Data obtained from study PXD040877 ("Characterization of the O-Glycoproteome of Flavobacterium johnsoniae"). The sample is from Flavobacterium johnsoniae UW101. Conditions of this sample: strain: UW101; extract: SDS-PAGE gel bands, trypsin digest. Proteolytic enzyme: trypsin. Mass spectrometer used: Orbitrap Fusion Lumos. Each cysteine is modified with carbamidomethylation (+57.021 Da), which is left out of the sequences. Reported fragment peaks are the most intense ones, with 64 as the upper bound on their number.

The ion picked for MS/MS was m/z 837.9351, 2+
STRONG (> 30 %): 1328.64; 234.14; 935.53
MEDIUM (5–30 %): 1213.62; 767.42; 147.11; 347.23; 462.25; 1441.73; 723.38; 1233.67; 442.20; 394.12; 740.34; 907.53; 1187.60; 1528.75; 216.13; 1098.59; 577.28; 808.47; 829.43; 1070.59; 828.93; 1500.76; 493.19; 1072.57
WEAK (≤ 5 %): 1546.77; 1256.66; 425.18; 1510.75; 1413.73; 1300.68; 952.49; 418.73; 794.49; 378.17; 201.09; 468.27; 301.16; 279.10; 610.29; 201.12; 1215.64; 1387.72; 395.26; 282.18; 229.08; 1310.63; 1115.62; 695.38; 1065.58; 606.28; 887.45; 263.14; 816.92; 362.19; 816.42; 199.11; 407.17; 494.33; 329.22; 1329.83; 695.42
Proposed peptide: [Delta:H(2)C(2)]-DSGRPALIVYDDLSK, probability 85% / something unlisted, probability 15%
PTMs: an acetaldehyde adduct on the N-terminus; Calculated monoisotopic mass: 1673.8625 Da; Error: -4.1 ppm; Matched intensity: 89%; Backbone bonds with an ion: 12 of 14; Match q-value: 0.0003; Source protein: ATP synthase subunit alpha (atpA, A5FL34); Residues: 258-272; Taxon: Flavobacterium johnsoniae; Residues whose order the peaks leave open: G3-R4, P5-A6
Assignments: 147.11 (y1+), 234.14 (y2+), 347.23 (y3+), 462.25 (y4+), 577.28 (y5+), 740.34 (y6+), 952.49 (y8+), 1065.58 (y9+), 1233.67 (y11+), 767.42 (y14++), 229.08 (b2+), 442.20 (b4+), 610.29 (b6+), 723.38 (b7+), 362.19 (b7++), 418.73 (b8++), 935.53 (b9+), 468.27 (b9++), 1098.59 (b10+), 1213.62 (b11+), 1328.64 (b12+), 1441.73 (b13+), 1528.75 (b14+), 216.13 (y2-H2O+), 329.22 (y3-H2O+), 425.18 (b4-NH3+), 1310.63 (b12-H2O+), 1510.75 (b14-H2O+), 201.09 (a2+), 695.38 (a7+), 907.53 (a9+), 1070.59 (a10+), 1413.73 (a13+), 1500.76 (a14+), 828.93 (precursor-H2O++), 201.12 (internal LS), 263.14 (internal VY), 279.10 (internal YD), 282.18 (internal PAL), 301.16 (internal SGR), 378.17 (internal VYD), 394.12 (internal YDD), 395.26 (internal PALI), 493.19 (internal VYDD), 494.33 (internal PALIV), 829.43 (precursor-H2O++ isotope)